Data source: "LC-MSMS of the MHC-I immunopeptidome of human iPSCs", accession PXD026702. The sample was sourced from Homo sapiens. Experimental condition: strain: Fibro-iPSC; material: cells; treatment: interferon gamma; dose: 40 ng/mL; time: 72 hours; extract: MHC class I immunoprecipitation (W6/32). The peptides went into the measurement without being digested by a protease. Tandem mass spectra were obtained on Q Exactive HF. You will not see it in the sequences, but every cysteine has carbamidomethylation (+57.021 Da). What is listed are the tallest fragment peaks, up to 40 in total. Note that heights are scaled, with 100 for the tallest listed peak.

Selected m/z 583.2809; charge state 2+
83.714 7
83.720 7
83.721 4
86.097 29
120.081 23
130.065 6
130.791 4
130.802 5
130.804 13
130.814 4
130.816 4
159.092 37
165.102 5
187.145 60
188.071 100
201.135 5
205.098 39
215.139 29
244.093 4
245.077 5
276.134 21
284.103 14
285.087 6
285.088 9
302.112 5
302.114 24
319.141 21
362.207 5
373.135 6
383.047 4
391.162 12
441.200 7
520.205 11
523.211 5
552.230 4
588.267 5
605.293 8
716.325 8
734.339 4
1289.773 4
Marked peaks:
205.098 y_1 +W
319.141 y_2 +N
215.139 b_2 +TL
362.207 b_3 +F
605.293 b_5 +QD
734.339 b_6 +E
302.114 y_2-NH3
588.267 b_5-NH3
716.325 b_6-H2O
187.145 a_2
244.093 int QD
245.077 int DE
276.134 int FQ
373.135 int QDE
391.162 int FQD
520.205 int FQDE
86.097 Imm-L/I
120.081 Imm-F
159.092 Imm-W
Peptide matches:
  TLFQDEINW - almost certain, 99%
Modifications: none
Formula: C54H76N12O17
Calculated mass: 1164.5451 Da